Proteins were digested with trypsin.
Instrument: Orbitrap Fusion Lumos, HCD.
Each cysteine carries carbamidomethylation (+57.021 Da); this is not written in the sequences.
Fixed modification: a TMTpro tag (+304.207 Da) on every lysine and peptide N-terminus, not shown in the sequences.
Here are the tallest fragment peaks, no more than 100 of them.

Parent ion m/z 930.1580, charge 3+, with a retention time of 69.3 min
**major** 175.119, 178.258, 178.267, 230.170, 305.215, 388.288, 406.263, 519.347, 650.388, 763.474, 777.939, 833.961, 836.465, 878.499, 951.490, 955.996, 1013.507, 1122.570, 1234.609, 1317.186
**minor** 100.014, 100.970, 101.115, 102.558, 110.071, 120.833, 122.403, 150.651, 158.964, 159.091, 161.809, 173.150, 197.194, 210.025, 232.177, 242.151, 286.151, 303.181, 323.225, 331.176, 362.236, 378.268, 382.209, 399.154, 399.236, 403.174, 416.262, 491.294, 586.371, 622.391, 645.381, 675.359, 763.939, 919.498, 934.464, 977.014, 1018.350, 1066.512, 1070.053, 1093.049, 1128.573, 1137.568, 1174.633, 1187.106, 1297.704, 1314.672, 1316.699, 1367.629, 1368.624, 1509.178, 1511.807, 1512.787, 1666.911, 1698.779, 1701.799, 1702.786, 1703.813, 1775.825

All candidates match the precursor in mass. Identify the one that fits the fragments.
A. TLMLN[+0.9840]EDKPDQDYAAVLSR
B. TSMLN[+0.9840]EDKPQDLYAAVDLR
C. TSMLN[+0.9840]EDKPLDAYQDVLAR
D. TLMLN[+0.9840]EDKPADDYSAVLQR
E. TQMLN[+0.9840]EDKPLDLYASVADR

Choose D, TLMLN[+0.9840]EDKPADDYSAVLQR.

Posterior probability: 90%
Peak identities:
175.119  y1
303.181  y2
416.262  y3
586.371  y5
836.465  y7
951.490  y8
1066.512  y9
1234.609  y11
1666.911  y12
833.961  y12²⁺
955.996  y14²⁺
1013.507  y15²⁺
1070.053  y16²⁺
406.263  b1
519.347  b2
650.388  b3
763.474  b4
878.499  b5
1122.570  b7
777.939  b8²⁺
919.498  b11²⁺
977.014  b12²⁺
1187.106  b16²⁺
286.151  y2-NH3
399.236  y3-NH3
934.464  y8-NH3
1093.049  b14-H2O²⁺
1128.573  b15-H2O²⁺
378.268  a1
622.391  a3
242.151  internal LQ
399.154  internal PADD
305.215  cleaved tag